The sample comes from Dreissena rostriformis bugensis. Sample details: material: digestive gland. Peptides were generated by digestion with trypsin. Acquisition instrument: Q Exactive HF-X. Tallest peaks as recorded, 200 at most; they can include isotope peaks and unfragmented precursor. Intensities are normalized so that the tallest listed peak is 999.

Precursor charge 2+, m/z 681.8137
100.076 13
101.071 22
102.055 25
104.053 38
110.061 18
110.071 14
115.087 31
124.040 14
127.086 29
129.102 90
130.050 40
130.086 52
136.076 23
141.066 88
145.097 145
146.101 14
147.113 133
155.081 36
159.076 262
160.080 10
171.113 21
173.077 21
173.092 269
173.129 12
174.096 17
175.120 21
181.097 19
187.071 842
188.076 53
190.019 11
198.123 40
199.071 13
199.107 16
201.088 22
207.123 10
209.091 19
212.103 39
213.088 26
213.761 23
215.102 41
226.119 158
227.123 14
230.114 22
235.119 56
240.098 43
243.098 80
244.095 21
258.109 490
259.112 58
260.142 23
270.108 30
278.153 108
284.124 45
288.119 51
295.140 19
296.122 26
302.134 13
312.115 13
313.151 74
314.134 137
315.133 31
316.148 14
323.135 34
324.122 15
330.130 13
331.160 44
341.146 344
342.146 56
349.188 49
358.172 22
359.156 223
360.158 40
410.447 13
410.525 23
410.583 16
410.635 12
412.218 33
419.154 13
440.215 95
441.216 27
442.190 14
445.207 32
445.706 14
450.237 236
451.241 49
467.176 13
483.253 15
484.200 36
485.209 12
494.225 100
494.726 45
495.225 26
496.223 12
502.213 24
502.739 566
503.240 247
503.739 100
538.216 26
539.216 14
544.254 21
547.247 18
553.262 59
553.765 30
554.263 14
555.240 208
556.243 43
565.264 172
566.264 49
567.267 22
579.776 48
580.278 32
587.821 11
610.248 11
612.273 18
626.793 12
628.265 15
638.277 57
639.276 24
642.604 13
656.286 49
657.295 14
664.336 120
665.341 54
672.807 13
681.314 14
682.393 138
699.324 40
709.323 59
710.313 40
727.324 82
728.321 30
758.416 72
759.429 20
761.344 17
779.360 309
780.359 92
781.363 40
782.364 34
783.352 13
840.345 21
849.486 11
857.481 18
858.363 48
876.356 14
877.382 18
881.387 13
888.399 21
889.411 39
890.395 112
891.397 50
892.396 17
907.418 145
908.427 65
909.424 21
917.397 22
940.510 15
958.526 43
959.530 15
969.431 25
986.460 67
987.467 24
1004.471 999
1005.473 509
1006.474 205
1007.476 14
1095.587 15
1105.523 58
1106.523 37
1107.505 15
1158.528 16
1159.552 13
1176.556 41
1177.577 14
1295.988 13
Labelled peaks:
y1 +K: 147.11
y2 +M: 278.15
y3 +A: 349.19
y4 +T: 450.24
y5 +D: 565.26
y6 +V: 664.34
y7 +D: 779.36
y8 +Q: 907.42
y9 +P: 1004.47
y9²⁺: 502.74
y10 +T: 1105.52
y10²⁺: 553.26
y11 +A: 1176.56
b2 +GE: 187.07
b3 +A: 258.11
b4 +T: 359.16
y1-H2O: 129.10
y1-NH3: 130.09
y2-H2O: 260.14
y7-H2O: 761.34
y8-H2O: 889.41
y8-NH3: 890.40
y8-H2O²⁺: 445.21
y9-H2O: 986.46
y9-NH3²⁺: 494.23
y10-H2O²⁺: 544.25
y11-H2O²⁺: 579.78
b3-H2O: 240.10
b4-H2O: 341.15
a2: 159.08
a3: 230.11
a4: 331.16
prec-H2O²⁺: 672.81
AT-CO internal: 145.10
AT-H2O internal: 155.08
TP-CO internal: 171.11
AT internal: 173.09
TP-H2O internal: 181.10
PQ-CO internal: 198.12
TP internal: 199.11
EA internal: 201.09
DV internal: 215.10
PQ internal: 226.12
DTA-H2O internal: 270.11
EAT-H2O internal: 284.12
DTA internal: 288.12
EAT internal: 302.13
VDT internal: 316.15
DVD internal: 330.13
PQDV internal: 440.22
TPQD internal: 442.19
PQDVD internal: 555.24
PQDVDT internal: 656.29
immonium Q: 101.07
immonium E: 102.06
immonium M: 104.05
AT-CO internal iso1: 146.10
a2 iso1: 160.08
AT internal iso1: 174.10
b2 iso1: 188.08
PQ internal iso1: 227.12
b3 iso1: 259.11
b4-H2O iso1: 342.15
b4 iso1: 360.16
PQDV internal iso1: 441.22
y8-H2O²⁺ iso1: 445.71
y4 iso1: 451.24
y9-NH3²⁺ iso1: 494.73
y9-NH3²⁺ iso2: 495.23
y9²⁺ iso1: 503.24
y9²⁺ iso2: 503.74
y10²⁺ iso1: 553.77
y10²⁺ iso2: 554.26
PQDVD internal iso1: 556.24
y5 iso1: 566.26
y5 iso2: 567.27
y11-H2O²⁺ iso1: 580.28
PQDVDT internal iso1: 657.30
y6 iso1: 665.34
y7 iso1: 780.36
y7 iso2: 781.36
y7 iso3: 782.36
y8-NH3 iso1: 891.40
y8-NH3 iso2: 892.40
y8 iso1: 908.43
y8 iso2: 909.42
y9-H2O iso1: 987.47
y9 iso1: 1005.47
y9 iso2: 1006.47
y9 iso3: 1007.48
y10 iso1: 1106.52
Candidate sequences:
#1 GEATPQDVDTAMK (confident, 99%)
Chemical formula: C55H91N15O23S | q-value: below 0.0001 | Source protein: Hydroxyacyl-coenzyme A dehydrogenase, mitochondrial (DPMN_035721, A0A9D4RN86)